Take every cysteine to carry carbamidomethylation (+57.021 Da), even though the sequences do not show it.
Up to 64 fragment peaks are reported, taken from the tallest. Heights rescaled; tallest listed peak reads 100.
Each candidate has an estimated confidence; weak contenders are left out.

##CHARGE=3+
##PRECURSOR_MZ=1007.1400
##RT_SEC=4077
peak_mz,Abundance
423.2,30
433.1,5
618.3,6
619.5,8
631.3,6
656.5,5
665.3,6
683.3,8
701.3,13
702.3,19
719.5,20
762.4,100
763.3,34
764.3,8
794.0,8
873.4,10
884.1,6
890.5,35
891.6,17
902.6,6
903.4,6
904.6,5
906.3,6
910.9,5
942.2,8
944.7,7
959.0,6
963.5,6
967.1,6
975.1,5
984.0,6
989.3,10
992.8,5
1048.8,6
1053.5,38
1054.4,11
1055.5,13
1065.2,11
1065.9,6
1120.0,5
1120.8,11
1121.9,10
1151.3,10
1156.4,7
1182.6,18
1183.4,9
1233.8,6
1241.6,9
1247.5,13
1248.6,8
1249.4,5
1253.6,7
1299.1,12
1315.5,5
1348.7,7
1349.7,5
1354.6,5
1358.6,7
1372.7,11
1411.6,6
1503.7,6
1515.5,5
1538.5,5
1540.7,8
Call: VSVM(ox)ANTPSGPVEAFDFAEYQPELFEK at M+1
Conf.: 0.55
Explained peaks:
| m/z | ion |
|---|---|
| 423.2 | y3 |
| 665.3 | y5 |
| 762.4 | y6 |
| 890.5 | y7 |
| 1053.5 | y8 |
| 1182.6 | y9 |
| 1253.6 | y10 |
| 433.1 | b4 |
| 618.3 | b6 |
| 719.5 | b7 |
| 1156.4 | b12 |
| 1503.7 | b15 |
| 1065.2 | b20++ |
| 873.4 | y7-NH3 |
| 702.3 | b7-NH3 |
| 1120.0 | b21-H2O++ |
| 701.3 | b7-H2O or y11++ |
| 763.3 | y6 isotope |
| 891.6 | y7 isotope |
| 1054.4 | y8 isotope |
| 1183.4 | y9 isotope |

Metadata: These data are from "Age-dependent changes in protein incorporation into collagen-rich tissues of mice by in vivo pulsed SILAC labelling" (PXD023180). The sample was sourced from Mus musculus. Proteins were digested with trypsin. Fragmentation used: CID. MS2 resolution: low (0.5 m/z tolerance).